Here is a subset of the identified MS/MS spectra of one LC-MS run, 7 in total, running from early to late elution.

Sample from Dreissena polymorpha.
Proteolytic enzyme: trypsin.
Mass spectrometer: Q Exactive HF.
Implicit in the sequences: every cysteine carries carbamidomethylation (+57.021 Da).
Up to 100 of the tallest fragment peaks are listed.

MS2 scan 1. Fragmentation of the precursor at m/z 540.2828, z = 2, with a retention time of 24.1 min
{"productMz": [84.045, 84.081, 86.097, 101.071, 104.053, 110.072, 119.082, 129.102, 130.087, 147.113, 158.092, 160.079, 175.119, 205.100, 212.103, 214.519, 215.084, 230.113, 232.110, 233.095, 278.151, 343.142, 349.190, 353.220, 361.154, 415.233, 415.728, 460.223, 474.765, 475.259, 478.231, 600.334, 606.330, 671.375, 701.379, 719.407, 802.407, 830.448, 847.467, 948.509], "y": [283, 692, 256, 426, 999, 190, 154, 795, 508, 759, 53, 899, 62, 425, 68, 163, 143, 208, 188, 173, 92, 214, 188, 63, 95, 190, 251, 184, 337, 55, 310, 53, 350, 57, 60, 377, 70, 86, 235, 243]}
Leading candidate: MTQLKEAMK (confident)
Elemental formula: C45H82N12O14S2
Bonds covered: 8 of 8
Order not shown by the fragments: none
Peak labels: {"Imm-E-18": 84.045, "Imm-K-17": 84.081, "Imm-L/I": 86.097, "Imm-Q": 101.071, "Imm-M": 104.053, "y1-18": 129.102, "y1-17": 130.087, "y1": 147.113, "a2": 205.100, "internal TQ-18": 212.103, "b2-18": 215.084, "internal TQ": 230.113, "b2": 233.095, "y2": 278.151, "b3-18": 343.142, "y3": 349.190, "b3": 361.154, "y7-18^2+": 415.233, "y7-17^2+": 415.728, "y4-18": 460.223, "y8^2+": 474.765, "y4": 478.231, "y5": 606.330, "y6": 719.407, "b7": 802.407, "y7-17": 830.448, "y7": 847.467, "y8": 948.509}

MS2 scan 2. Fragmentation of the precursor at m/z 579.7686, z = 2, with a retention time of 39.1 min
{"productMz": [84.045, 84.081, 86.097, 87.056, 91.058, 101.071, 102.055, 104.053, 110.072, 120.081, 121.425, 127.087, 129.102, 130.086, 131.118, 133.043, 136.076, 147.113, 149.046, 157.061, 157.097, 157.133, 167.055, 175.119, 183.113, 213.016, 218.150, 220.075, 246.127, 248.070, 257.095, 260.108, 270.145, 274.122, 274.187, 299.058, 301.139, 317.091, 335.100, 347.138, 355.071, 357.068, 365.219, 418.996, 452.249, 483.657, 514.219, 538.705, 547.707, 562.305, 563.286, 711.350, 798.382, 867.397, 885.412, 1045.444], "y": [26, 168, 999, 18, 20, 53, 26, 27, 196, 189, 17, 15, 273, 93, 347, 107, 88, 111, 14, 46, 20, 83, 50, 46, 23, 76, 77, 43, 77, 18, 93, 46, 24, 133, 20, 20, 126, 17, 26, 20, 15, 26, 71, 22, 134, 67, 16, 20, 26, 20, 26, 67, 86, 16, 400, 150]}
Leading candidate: ICSSMQSFAK (confident)
Elemental formula: C48H79N13O16S2
Bonds covered: 8 of 9
Order not shown by the fragments: M5-Q6
Peak labels: {"Imm-Q-17": 84.045, "Imm-K-17": 84.081, "Imm-L/I": 86.097, "Imm-Q": 101.071, "Imm-M": 104.053, "Imm-F": 120.081, "y1-18": 129.102, "y1-17": 130.086, "Imm-C(cam)": 133.043, "y1": 147.113, "y2": 218.150, "internal CS-28": 220.075, "a2": 246.127, "internal CS": 248.070, "internal MQ": 260.108, "b2": 274.122, "internal CSS-18": 317.091, "internal CSS": 335.100, "internal SMQ": 347.138, "y3": 365.219, "y4": 452.249, "y9-18^2+": 514.219, "y5-17": 563.286, "y6": 711.350, "y7": 798.382, "y8-18": 867.397, "y8": 885.412, "y9": 1045.444}

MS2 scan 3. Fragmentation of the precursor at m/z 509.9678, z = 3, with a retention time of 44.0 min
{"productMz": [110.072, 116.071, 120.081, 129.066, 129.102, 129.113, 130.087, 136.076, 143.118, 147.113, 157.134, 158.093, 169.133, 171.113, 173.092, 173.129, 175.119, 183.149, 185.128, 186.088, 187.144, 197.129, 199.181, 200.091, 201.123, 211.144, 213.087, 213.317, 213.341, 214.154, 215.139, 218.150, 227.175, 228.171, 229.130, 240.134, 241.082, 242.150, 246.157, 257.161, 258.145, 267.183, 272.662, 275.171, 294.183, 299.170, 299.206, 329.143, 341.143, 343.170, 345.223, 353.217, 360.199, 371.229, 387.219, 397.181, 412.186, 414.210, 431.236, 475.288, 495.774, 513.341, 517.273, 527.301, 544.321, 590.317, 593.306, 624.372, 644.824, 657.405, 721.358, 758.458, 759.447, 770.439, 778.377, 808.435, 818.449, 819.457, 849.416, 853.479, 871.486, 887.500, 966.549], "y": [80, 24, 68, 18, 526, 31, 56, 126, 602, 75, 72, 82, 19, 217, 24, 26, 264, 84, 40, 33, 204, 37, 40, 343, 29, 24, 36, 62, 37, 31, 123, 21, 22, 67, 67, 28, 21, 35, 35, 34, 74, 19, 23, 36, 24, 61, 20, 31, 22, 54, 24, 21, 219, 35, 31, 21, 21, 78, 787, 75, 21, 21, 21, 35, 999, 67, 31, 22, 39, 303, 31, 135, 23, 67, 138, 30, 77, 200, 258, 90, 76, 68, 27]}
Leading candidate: VKTLAQETIIANAR (confident)
Elemental formula: C66H118N20O21
Bonds covered: 10 of 13
Order not shown by the fragments: V1-K2, T3-A5
Peak labels: {"Imm-R": 129.113, "internal LA-28": 157.134, "y1-17": 158.093, "y1": 175.119, "internal LA": 185.128, "internal AN": 186.088, "internal TL-28": 187.144, "internal TL-18": 197.129, "internal II-28": 199.181, "b2-17": 211.144, "internal TL": 215.139, "internal II": 227.175, "b2": 228.171, "y2-17": 229.130, "y2": 246.157, "y5^2+": 272.662, "internal IAN": 299.170, "internal AQE": 329.143, "y3-17": 343.170, "y3": 360.199, "y4-17": 414.210, "y4": 431.236, "b5": 513.341, "y5": 544.321, "b6-17": 624.372, "y6": 657.405, "y7": 758.458, "b7": 770.439, "b8-18": 853.479, "b8": 871.486, "y8": 887.500}

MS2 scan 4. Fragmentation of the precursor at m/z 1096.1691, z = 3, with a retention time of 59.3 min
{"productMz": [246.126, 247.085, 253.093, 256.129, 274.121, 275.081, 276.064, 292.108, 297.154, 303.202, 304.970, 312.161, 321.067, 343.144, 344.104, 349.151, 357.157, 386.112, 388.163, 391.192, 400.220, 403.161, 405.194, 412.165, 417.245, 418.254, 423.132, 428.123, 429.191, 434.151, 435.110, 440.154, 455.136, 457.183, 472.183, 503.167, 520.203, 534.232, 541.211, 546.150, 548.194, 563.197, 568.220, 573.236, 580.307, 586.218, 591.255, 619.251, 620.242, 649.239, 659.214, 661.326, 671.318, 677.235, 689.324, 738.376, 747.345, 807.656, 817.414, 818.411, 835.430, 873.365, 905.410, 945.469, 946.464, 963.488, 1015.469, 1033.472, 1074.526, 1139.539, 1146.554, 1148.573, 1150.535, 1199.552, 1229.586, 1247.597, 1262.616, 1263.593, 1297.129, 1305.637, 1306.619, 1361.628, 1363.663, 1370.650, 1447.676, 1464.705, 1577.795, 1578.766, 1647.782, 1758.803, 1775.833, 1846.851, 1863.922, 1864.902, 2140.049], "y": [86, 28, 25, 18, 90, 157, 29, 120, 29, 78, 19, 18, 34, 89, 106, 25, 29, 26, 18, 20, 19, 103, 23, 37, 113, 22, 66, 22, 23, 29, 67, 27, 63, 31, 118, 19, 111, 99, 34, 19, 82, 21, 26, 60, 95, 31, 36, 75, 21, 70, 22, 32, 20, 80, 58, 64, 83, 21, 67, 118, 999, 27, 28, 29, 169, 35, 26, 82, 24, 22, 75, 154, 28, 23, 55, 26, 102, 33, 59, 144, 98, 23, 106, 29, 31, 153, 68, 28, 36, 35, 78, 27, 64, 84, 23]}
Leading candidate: GGCCLEPVCDFKGTQLTTNGQQPGTYNGVK (confident)
Elemental formula: C137H216N40O48S3
Bonds covered: 17 of 29
Order not shown by the fragments: G1-C3, P7-V8, C9-K12, G13-Q15, G20-Q21, G24-T25, G28-K30
Peak labels: {"internal CL-28": 246.126, "a3": 247.085, "internal PGT": 256.129, "internal CL": 274.121, "b3": 275.081, "internal CD": 276.064, "y3": 303.202, "internal CC": 321.067, "internal PVC": 357.157, "y4-17": 400.220, "internal CLE": 403.161, "y4": 417.245, "internal CDF": 423.132, "internal CCL": 434.151, "b4": 435.110, "internal PVCD": 472.183, "a5": 520.203, "b5": 548.194, "internal CCLE": 563.197, "y5": 580.307, "internal PVCDF": 619.251, "a6": 649.239, "b6": 677.235, "y7": 738.376, "internal PVCDFK": 747.345, "y8-18": 817.414, "y8-17": 818.411, "y8": 835.430, "b8": 873.365, "y9-18": 945.469, "y9-17": 946.464, "y9": 963.488, "y10-17": 1074.526, "y11": 1148.573, "y12": 1262.616, "y24-17^2+": 1297.129, "y24^2+": 1305.637, "y25-17^2+": 1361.628, "y13": 1363.663, "y14-17": 1447.676, "y14": 1464.705, "y15": 1577.795, "y18": 1863.922}

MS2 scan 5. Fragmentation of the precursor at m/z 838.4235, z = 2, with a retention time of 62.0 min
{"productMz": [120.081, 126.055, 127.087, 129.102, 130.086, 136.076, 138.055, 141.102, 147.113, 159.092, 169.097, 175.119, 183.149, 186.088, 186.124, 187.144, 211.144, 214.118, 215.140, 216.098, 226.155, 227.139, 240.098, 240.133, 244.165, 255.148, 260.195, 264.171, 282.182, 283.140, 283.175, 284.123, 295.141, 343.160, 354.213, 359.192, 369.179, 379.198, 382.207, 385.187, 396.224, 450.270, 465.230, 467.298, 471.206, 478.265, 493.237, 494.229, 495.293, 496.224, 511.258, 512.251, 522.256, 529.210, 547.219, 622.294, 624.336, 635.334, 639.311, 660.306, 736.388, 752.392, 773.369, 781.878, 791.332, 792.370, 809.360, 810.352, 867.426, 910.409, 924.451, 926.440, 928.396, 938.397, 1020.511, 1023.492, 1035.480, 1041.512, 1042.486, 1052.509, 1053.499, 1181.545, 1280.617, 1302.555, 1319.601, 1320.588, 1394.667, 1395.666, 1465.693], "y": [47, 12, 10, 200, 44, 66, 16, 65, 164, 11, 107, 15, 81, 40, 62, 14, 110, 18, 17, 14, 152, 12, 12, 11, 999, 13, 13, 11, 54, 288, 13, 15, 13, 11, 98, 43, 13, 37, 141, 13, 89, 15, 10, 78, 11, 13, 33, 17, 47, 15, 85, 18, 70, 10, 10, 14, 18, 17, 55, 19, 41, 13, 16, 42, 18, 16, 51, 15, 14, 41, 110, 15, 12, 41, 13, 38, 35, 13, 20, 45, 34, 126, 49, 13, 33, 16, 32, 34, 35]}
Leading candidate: IPANVEQGMTIYDPK (confident)
Elemental formula: C74H118N18O24S
Bonds covered: 14 of 14
Order not shown by the fragments: none
Peak labels: {"y1-18": 129.102, "y1-17": 130.086, "Imm-Y": 136.076, "internal PA-28": 141.102, "y1": 147.113, "internal PA": 169.097, "a2": 183.149, "internal AN": 186.088, "internal NV-28": 186.124, "internal TI-28": 187.144, "b2": 211.144, "internal NV": 214.118, "internal TI": 215.140, "y2-18": 226.155, "y2-17": 227.139, "y2": 244.165, "b3-18": 264.171, "b3": 282.182, "internal PAN": 283.140, "internal NVE": 343.160, "y3": 359.192, "b4-17": 379.198, "internal PANV": 382.207, "b4": 396.224, "a5": 467.298, "b5-17": 478.265, "b5": 495.293, "y4": 522.256, "b6": 624.336, "y5": 635.334, "internal PANVEQ": 639.311, "y6": 736.388, "b7": 752.392, "y14-17^2+": 773.369, "y14^2+": 781.878, "y7": 867.426, "y8": 924.451, "b10-18": 1023.492, "y9-17": 1035.480, "b10": 1041.512, "y9": 1052.509, "y10": 1181.545, "y11": 1280.617, "y12": 1394.667, "y12 13C": 1395.666, "y13": 1465.693}

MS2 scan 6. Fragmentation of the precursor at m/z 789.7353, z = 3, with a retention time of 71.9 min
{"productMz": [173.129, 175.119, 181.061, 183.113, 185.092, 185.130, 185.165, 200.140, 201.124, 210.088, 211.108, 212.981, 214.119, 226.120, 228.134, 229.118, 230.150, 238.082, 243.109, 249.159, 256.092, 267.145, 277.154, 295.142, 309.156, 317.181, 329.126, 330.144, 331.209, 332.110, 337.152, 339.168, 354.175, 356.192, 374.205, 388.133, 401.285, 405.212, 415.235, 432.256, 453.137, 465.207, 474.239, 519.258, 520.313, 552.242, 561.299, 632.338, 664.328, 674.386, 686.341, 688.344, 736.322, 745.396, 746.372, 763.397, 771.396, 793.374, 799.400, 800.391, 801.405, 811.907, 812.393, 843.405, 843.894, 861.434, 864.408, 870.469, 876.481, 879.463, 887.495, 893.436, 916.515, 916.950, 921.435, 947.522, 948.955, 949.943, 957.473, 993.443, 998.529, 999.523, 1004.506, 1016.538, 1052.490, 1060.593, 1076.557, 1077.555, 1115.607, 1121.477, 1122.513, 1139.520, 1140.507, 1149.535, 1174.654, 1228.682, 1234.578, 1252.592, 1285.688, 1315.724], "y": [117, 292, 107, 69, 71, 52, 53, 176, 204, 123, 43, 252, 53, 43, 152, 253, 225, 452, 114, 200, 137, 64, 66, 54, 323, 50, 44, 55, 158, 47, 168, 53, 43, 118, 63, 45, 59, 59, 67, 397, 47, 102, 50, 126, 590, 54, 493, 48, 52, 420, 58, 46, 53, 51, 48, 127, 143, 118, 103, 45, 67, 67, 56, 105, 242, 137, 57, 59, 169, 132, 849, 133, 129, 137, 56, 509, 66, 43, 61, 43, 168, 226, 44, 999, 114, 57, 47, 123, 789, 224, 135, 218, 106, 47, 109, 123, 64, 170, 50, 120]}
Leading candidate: TKSPSYEAGMSIVEVNLETGVR (confident)
Elemental formula: C101H167N27O36S
Bonds covered: 16 of 21
Order not shown by the fragments: T1-K2, P4-Y6, V15-N16, G20-V21
Peak labels: {"internal SI-28": 173.129, "y1": 175.119, "internal SI-18": 183.113, "internal SP": 185.092, "internal NL-28": 200.140, "internal SI": 201.124, "internal VE-18": 211.108, "internal VN": 214.119, "internal NL": 228.134, "internal VE": 229.118, "b2": 230.150, "b3": 317.181, "y3": 331.209, "y4": 432.256, "y5": 561.299, "b6": 664.328, "y6": 674.386, "y7-17": 771.396, "b7": 793.374, "b8": 864.408, "y8-17": 870.469, "y8": 887.495, "a9": 893.436, "b9": 921.435, "y9-18": 998.529, "y9": 1016.538, "y10": 1115.607, "y11": 1228.682, "b12-18": 1234.578, "b12": 1252.592, "y12": 1315.724}

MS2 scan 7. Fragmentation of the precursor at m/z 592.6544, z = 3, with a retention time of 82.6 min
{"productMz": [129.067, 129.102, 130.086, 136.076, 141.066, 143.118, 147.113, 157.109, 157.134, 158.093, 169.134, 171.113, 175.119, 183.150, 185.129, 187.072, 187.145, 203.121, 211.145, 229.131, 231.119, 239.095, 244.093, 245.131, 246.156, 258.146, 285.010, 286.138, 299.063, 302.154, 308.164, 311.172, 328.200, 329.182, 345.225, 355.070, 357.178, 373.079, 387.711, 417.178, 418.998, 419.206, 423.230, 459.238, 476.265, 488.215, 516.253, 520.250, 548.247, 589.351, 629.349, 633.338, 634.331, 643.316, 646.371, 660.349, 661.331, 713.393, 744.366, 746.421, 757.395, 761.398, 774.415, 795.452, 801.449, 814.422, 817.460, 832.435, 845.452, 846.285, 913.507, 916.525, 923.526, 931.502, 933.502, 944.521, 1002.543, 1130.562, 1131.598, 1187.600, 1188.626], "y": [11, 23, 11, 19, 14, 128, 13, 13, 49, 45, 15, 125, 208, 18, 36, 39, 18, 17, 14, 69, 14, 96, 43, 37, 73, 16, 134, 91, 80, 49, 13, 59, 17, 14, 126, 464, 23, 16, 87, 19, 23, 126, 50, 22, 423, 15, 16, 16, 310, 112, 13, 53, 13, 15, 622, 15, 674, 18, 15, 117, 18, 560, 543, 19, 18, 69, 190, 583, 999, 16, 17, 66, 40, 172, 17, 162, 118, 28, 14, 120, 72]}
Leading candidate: RFDEILAVADGIMVAR (confident)
Elemental formula: C78H130N22O23S
Bonds covered: 13 of 15
Order not shown by the fragments: R1-D3
Peak labels: {"internal AV-28": 143.118, "y1-18": 157.109, "internal LA-28": 157.134, "y1-17": 158.093, "internal AV": 171.113, "y1": 175.119, "internal LA": 185.129, "internal AD": 187.072, "internal MV-28": 203.121, "y2-17": 229.131, "internal MV": 231.119, "internal ADG": 244.093, "internal IM": 245.131, "y2": 246.156, "internal VAD": 286.138, "internal GIM": 302.154, "y3-17": 328.200, "y3": 345.225, "internal AVAD": 357.178, "b6^2+": 387.711, "internal DGIM": 417.178, "b3": 419.206, "b7^2+": 423.230, "y4-17": 459.238, "y4": 476.265, "a4": 520.250, "b4": 548.247, "y5": 589.351, "y6-17": 629.349, "a5": 633.338, "b5-18": 643.316, "y6": 646.371, "b5": 661.331, "y7-17": 744.366, "a6": 746.421, "b6-17": 757.395, "y7": 761.398, "b6": 774.415, "y8-18": 814.422, "a7": 817.460, "y8": 832.435, "b7": 845.452, "a8": 916.525, "y9": 931.502, "b8": 944.521, "y10": 1002.543, "b11": 1187.600}